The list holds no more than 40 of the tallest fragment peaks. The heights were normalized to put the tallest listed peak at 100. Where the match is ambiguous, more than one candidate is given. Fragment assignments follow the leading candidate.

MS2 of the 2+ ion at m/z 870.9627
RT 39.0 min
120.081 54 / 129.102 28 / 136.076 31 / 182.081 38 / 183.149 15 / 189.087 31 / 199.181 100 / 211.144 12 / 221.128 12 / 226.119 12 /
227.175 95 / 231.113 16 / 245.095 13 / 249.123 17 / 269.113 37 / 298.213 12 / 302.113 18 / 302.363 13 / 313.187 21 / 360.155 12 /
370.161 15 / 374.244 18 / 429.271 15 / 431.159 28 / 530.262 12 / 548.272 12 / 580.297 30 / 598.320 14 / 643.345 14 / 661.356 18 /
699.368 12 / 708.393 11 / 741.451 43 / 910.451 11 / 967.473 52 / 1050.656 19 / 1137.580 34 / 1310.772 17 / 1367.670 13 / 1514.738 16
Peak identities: 227.18 y2-H2O | 741.45 y7 | 136.08 imm Y | 431.16 b4 | 1050.66 y10 | 302.11 b3 | 1310.77 y12 | 429.27 y4 | 245.10 b2
Proposed sequence: M(+15.99)PGEPYPVIPSKPSLL (leaning)
Measured neutral mass: 1739.911 Da

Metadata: Species of origin: Legionella pneumophila. The protein sample was treated with trypsin for digestion. Spectra from Q Exactive, fragmentation method HCD.